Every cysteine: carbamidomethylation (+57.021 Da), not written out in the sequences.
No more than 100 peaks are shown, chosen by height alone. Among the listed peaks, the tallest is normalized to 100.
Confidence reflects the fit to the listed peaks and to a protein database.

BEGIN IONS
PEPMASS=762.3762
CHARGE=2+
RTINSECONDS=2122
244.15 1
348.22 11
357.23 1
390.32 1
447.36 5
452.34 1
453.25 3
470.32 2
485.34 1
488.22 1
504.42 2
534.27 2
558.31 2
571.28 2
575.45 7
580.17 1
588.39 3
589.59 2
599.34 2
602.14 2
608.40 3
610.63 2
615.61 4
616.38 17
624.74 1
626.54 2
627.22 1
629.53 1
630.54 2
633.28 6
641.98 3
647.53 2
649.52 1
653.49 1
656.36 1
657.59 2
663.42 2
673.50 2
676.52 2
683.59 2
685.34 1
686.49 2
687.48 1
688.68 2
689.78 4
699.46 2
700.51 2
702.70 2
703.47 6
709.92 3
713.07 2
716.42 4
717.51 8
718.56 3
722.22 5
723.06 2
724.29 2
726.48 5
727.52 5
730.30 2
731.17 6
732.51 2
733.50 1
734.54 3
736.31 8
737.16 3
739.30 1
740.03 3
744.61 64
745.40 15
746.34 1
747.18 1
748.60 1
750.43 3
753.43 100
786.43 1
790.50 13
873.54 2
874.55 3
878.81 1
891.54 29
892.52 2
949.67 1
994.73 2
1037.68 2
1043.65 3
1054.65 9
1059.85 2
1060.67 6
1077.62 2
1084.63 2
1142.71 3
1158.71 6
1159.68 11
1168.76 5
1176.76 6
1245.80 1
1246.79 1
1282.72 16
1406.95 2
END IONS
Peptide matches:
1. QINNYTSQQVSNK (confidence 0.99)
Chemical formula: C63H102N20O24
Monoisotopic mass: 1522.7376 Da
Precursor mass error: +0.2 ppm
Share of listed intensity explained: 54%
Protein match: Mannosyl-glycoprotein endo-beta-N-acetylglucosamidase (NWMN_1667, A0A0H3KH72)
Residues: 59-71
Protein's organism: Staphylococcus aureus
Precursor neutral mass: 1522.738 Da
Fragment annotation:
348.22,y3
447.36,y4
453.25,b4-NH3
558.31,y5-NH3
575.45,y5
616.38,b5-NH3
641.98,y11 2+
686.49,y6-NH3
687.48,y6-NH3 iso1
703.47,y6
716.42,b6-H2O
717.51,b6-NH3
718.56,b6-NH3 iso1
734.54,b6
753.43,prec-H2O 2+
790.50,y7
874.55,y8-NH3
891.54,y8
892.52,y8 iso1
1054.65,y9
1060.67,b9-NH3
1158.71,b10-H2O
1159.68,b10-NH3
1168.76,y10
1176.76,b10
1282.72,y11

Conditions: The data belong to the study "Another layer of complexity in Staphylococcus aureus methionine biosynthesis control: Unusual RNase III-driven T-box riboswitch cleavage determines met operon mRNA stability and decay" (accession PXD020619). Organism of origin: Staphylococcus aureus subsp. aureus str. Newman. The proteins underwent trypsin digestion. Fragment ions were generated by CID. Fragments were measured at unit resolution, so match them within 0.5 m/z.